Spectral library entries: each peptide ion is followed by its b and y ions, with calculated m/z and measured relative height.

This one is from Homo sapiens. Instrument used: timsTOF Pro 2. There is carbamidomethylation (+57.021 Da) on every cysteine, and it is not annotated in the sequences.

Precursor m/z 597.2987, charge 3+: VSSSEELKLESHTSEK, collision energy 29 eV
464.235 [66] (y4+)
688.326 [61] (y6+)
802.394 [100] (y14++)
817.369 [68] (y7+)
822.392 [34] (b15++)
845.910 [64] (y15++)
930.453 [51] (y8+)
1058.548 [79] (y9+)

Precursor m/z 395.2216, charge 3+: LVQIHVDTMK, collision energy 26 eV
278.153 [100] (y2+)
535.787 [93] (y9++)
593.296 [38] (y5+)
730.355 [57] (y6+)
843.439 [49] (y7+)

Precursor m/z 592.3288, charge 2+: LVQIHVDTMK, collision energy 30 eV
341.218 [90] (b3+)
379.201 [79] (y3+)
454.302 [57] (b4+)
494.228 [48] (y4+)
591.361 [58] (b5+)
593.296 [100] (y5+)
690.430 [26] (b6+)
730.355 [73] (y6+)
805.457 [60] (b7+)
843.439 [80] (y7+)
906.504 [73] (b8+)
971.498 [60] (y8+)
1037.545 [48] (b9+)
1070.566 [62] (y9+)

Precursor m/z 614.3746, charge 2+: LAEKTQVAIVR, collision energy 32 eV
274.187 [40] (y2+)
314.171 [55] (b3+)
671.372 [37] (b6+)
770.441 [44] (b7+)
841.478 [40] (b8+)
914.578 [100] (y8+)
954.562 [37] (b9+)
1043.621 [35] (y9+)
1053.630 [18] (b10+)
1114.658 [5] (y10+)

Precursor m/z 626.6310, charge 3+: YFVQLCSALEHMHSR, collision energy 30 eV
311.139 [36] (b2+)
530.250 [41] (y4+)
614.271 [100] (y10++)
670.814 [55] (y11++)
734.843 [61] (y12++)
784.377 [84] (y13++)
796.352 [58] (y6+)
857.911 [45] (y14++)
980.473 [43] (y8+)
1067.505 [43] (y9+)
1227.536 [31] (y10+)

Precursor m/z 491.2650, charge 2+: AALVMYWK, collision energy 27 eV
496.255 [51] (y3+)
627.296 [93] (y4+)
726.364 [100] (y5+)
839.448 [99] (y6+)
910.486 [88] (y7+)

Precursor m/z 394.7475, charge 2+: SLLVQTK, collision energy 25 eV
248.160 [69] (y2+)
376.219 [47] (y3+)
413.276 [83] (b4+)
475.287 [75] (y4+)
588.372 [100] (y5+)
701.456 [45] (y6+)